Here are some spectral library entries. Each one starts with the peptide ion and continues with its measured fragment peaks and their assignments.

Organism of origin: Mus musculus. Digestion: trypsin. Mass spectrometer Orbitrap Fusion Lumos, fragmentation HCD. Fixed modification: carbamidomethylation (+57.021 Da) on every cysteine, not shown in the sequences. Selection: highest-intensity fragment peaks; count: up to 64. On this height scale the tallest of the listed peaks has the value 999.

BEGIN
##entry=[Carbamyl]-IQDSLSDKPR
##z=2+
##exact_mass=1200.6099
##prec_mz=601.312
m/e	height	ion
129.102	999	a1
695.419	777
1026.502	746
147.112	706
917.467	588	y8
868.443	576
571.348	563
147.077	457
175.119	447	y1
260.197	438
564.730	430
555.729	417
696.410	390
175.072	361
867.425	345
514.753	315	y9-NH3²⁺
570.730	309
579.731	296
130.086	292
579.812	284
548.261	281
271.175	272
260.142	268
214.081	266
802.439	259	y7
592.805	252	parent-NH3²⁺
959.513	249
504.747	236
272.170	235	y2
1045.526	230	y9
400.264	230	y3
781.394	216
247.143	216
523.264	213	y9²⁺
1012.355	210
359.263	207
157.060	190
213.087	190
969.470	185
178.272	179
129.065	175
159.090	165
348.215	159
844.488	158
715.410	148	y6
357.217	147
593.314	146
178.254	142
244.091	137
284.156	135
157.096	132	b1
549.723	130
120.080	127
401.722	126	y7²⁺
697.393	123	y6-H2O
955.570	119
514.258	117	b9²⁺
422.619	112
757.439	111
173.128	106
242.149	105
561.722	104
487.215	104	b4
954.570	100
END
Confidence: probable, 90%